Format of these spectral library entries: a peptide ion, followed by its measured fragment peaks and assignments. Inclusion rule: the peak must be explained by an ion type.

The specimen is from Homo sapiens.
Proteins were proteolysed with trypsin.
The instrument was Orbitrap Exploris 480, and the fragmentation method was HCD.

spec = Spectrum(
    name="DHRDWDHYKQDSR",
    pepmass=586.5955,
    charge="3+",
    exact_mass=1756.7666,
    m_z=[825.324, 710.301, 633.330, 548.254, 481.695, 262.151, 175.119, 136.075],
    abundance=[3088, 3871, 4354, 4938, 2007, 10000, 2042, 2605],
    annotation=["b6", "b5", "y5", "y12^3", "b7^2", "y2", "y1", "Y immonium"]
)
Probability correct: 0.99

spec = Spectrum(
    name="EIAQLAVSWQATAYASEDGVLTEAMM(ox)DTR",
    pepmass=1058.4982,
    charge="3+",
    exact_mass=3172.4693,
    m_z=[1641.733, 1577.718, 1570.699, 1354.602, 1239.573, 1083.480, 1019.483, 970.389, 906.399, 869.347, 805.352, 740.312, 725.416, 626.357, 538.224, 537.305, 442.230, 424.218, 313.187, 276.167, 272.126, 243.134, 215.140, 175.120, 159.092, 136.076],
    abundance=[2330, 2049, 2764, 2821, 3213, 10000, 6366, 7947, 4906, 4370, 2047, 4008, 4155, 4442, 1902, 2496, 3232, 2668, 3692, 6574, 1936, 2428, 3581, 3713, 2585, 6506],
    annotation=["y15", "y15-CH4SO", "y14", "y12", "y11", "y9", "y9-CH4SO", "y8", "y8-CH4SO", "y7", "y7-CH4SO", "y6", "b7", "b6", "y4", "b5-H2O", "b4", "b4-H2O", "int(IAQ)", "y2", "int(DGV)", "b2", "a2", "y1", "W immonium", "Y immonium"]
)
Probability correct: 0.85
Other contenders: EIAQLAVSWQATAYASEDGVLTEAM(ox)MDTR (0.15)